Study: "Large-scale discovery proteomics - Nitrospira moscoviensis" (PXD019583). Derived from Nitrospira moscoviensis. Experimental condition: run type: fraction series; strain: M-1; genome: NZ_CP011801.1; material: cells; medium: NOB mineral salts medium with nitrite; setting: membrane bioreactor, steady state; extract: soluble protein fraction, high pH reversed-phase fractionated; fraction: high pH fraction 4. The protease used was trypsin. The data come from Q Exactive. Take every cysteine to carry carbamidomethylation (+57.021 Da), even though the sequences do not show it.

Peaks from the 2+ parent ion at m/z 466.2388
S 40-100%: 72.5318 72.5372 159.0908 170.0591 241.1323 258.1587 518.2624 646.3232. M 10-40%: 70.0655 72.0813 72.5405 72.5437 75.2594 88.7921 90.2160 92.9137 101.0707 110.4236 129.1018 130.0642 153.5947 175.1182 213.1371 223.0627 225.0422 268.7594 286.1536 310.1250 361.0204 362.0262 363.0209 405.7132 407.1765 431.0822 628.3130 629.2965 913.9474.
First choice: WVQSAGQR
Assignment confidence: 99%
PTMs: none; Order taken from the database: W1-V2, S4-G6
Marked peaks:
72.0813,imm(V)
101.0707,imm(Q)
159.0908,imm(W)
175.1182,y1
258.1587,a2
286.1536,b2
518.2624,y5
628.3130,y6-H2O
629.2965,b6
646.3232,y6